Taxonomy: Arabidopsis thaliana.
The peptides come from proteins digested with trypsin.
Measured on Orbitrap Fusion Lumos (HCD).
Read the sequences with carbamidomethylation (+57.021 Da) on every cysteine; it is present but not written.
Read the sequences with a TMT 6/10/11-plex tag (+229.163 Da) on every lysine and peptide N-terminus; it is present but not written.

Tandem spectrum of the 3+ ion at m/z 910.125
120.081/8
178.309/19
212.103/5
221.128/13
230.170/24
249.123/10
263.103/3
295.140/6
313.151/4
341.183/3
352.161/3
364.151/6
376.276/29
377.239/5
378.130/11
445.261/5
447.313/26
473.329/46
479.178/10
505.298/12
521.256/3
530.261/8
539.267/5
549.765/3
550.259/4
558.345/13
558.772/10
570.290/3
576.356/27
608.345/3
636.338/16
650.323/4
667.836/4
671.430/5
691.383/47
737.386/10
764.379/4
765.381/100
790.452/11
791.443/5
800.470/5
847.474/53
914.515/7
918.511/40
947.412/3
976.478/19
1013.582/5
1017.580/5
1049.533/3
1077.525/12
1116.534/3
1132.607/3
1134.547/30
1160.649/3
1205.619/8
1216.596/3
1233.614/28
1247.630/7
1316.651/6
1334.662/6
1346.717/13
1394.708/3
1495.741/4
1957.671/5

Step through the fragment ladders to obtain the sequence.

A precursor at m/z 910.125 with charge 3+ means a neutral mass of 2727.353 Da.

Starting from water plus a proton (19.018), the y series reads from the C-terminus:
y1 376.276: +357.258 = K(+229.16)
y2 447.313: +71.037 = A
y3 576.356: +129.043 = E
y4 691.383: +115.027 = D
y5 790.452: +99.069 = V
y6 847.474: +57.022 = G
y7 918.511: +71.037 = A
y8 1017.580: +99.069 = V
y9 1132.607: +115.027 = D
y10 1247.630: +115.023 = D
y11 1394.708: +147.078 = F
y12 1495.741: +101.033 = T
Remaining mass between the last y ion and MH+: 1232.62 = an open gap

b ions, from the N-terminus, starting at a proton (1.007):
b1 377.239: +376.232 = F with the terminal +229.16
b2 505.298: +128.059 = Q
b3 636.338: +131.040 = M
b4 765.381: +129.043 = E
b6 976.478: +211.097 = maybe N + P; order not shown
b7 1077.525: +101.047 = T
b8 1134.547: +57.022 = G
b9 1233.614: +99.067 = V
b10 1334.662: +101.048 = T

From these steps alone: FQME<gap 211.097>TGVTFDDVAGVDEAK.

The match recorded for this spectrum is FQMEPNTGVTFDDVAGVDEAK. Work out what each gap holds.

211.097 Da is PN, whose residues add up to 211.096.
Total: 2727.347 Da calculated, 2727.353 Da from the precursor.

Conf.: confident, 99%
Marked peaks: imm F = 120.081 | internal PN = 212.103 | internal TF-CO = 221.128 | tag ion = 230.170 | internal TF = 249.123 | internal FD = 263.103 | internal PNT-H2O = 295.140 | internal PNT = 313.151 | internal TFD = 364.151 | y1 = 376.276 | b1 = 377.239 | internal FDD = 378.130 | y2 = 447.313 | internal TFDD = 479.178 | b2 = 505.298 | y3-H2O = 558.345 | internal PNTGVT = 570.290 | y3 = 576.356 | a3 = 608.345 | b3 = 636.338 | y4 = 691.383 | a4 = 737.386 | b4 = 765.381 | y5 = 790.452 | y6 = 847.474 | y7 = 918.511 | b6 = 976.478 | y8 = 1017.580 | a7 = 1049.533 | b7 = 1077.525 | b8-H2O = 1116.534 | y9 = 1132.607 | b8 = 1134.547 | a9 = 1205.619 | b9-NH3 = 1216.596 | b9 = 1233.614 | y10 = 1247.630 | b10-H2O = 1316.651 | b10 = 1334.662 | y11 = 1394.708 | y12 = 1495.741
Further peaks fit a co-eluting peptide: SQLLENVFADPK (2+, m/z 910.03): b2 = 445.261 | y2 = 473.329 | b4 = 671.430 | b5 = 800.470 | b6 = 914.515 | b7 = 1013.582 | b8 = 1160.649 | b10 = 1346.717